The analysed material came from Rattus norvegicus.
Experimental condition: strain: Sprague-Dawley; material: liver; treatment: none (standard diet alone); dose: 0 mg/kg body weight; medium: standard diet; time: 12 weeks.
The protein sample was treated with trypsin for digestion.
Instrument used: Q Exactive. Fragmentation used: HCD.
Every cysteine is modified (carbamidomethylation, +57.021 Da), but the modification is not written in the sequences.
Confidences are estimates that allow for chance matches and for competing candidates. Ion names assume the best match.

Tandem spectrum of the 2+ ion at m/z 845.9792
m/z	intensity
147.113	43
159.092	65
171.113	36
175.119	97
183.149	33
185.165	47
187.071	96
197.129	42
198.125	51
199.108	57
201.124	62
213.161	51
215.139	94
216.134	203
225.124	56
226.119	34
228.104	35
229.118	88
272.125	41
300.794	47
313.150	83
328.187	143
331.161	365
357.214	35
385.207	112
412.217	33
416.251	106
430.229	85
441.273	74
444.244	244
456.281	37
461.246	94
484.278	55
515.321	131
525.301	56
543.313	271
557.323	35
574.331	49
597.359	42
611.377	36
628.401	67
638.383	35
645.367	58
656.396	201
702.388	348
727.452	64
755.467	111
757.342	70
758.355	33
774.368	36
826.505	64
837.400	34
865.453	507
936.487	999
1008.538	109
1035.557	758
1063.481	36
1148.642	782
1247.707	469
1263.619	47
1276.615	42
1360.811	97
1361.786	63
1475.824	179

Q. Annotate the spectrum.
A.
* 171.113 = int(VA)
* 175.119 = y1
* 185.165 = int(IV-CO)
* 198.125 = b2-H2O
* 199.108 = b2-NH3
* 201.124 = int(DI-CO)
* 213.161 = int(IV)
* 216.134 = b2
* 229.118 = int(DI)
* 313.150 = b3-H2O
* 328.187 = int(DIV)
* 331.161 = b3
* 357.214 = int(KDI)
* 416.251 = a4
* 441.273 = int(DIVL)
* 444.244 = b4
* 456.281 = int(KDIV)
* 461.246 = y4
* 515.321 = a5
* 525.301 = b5-H2O
* 543.313 = b5
* 574.331 = y5
* 628.401 = a6
* 638.383 = b6-H2O
* 645.367 = y6
* 656.396 = b6
* 702.388 = y7
* 755.467 = b7
* 826.505 = b8
* 865.453 = y8
* 936.487 = y9
* 1035.557 = y10
* 1148.642 = y11
* 1247.707 = y12
* 1475.824 = y14

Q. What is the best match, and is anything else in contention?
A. {"SKDIVLVAYGALGTQR": "99%"}

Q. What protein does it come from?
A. Aldo-keto reductase family 1, member C13 (Akr1c13, A0A8I6AD50), residues 256 to 271; the same sequence is also encoded elsewhere (other genes: 6).

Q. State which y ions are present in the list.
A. y1, y4, y5, y6, y7, y8, y9, y10, y11, y12 and y14.

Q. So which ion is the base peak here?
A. mz=936.487; ion=y9; description=the last 9 residues (AYGALGTQR), charge 1+